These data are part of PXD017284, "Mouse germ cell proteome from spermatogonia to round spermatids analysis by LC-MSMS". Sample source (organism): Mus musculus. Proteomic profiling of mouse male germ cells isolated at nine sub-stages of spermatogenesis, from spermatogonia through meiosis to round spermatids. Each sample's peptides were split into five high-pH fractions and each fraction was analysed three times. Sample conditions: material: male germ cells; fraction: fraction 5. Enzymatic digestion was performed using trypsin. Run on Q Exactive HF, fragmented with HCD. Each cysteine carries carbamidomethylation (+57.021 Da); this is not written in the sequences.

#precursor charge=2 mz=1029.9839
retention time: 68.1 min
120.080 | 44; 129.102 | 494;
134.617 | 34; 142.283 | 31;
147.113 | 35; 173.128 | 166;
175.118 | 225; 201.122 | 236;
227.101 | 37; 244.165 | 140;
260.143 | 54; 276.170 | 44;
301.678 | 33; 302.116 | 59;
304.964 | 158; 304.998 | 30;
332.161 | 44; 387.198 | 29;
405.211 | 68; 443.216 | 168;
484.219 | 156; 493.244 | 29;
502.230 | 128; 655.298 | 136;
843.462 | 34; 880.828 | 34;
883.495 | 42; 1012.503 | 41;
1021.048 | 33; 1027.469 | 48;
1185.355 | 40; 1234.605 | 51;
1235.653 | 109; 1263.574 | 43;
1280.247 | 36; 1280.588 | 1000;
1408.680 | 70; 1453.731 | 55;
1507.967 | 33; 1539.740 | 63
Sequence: TVMSTMKPGVWWPDMHR [0.99]
Modified residues: none | Formula: C92H139N25O23S3 | Calculated monoisotopic mass: 2057.9638 Da | Explained intensity: 55% | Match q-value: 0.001 | Precursor neutral mass: 2057.953 Da
Peak assignments:
120.080 | 44 [none]; 129.102 | 494 [none];
134.617 | 34 [none]; 142.283 | 31 [none];
147.113 | 35 [none]; 173.128 | 166 [a2];
175.118 | 225 [y1]; 201.122 | 236 [b2];
227.101 | 37 [none]; 244.165 | 140 [none];
260.143 | 54 [MK internal]; 276.170 | 44 [none];
301.678 | 33 [none]; 302.116 | 59 [none];
304.964 | 158 [none]; 304.998 | 30 [none];
332.161 | 44 [b3]; 387.198 | 29 [none];
405.211 | 68 [none]; 443.216 | 168 [y3];
484.219 | 156 [none]; 493.244 | 29 [none];
502.230 | 128 [b5-H2O]; 655.298 | 136 [y5];
843.462 | 34 [none]; 880.828 | 34 [none];
883.495 | 42 [none]; 1012.503 | 41 [none];
1021.048 | 33 [none]; 1027.469 | 48 [y7];
1185.355 | 40 [none]; 1234.605 | 51 [none];
1235.653 | 109 [none]; 1263.574 | 43 [y10-NH3];
1280.247 | 36 [none]; 1280.588 | 1000 [y10];
1408.680 | 70 [y11]; 1453.731 | 55 [none];
1507.967 | 33 [none]; 1539.740 | 63 [y12]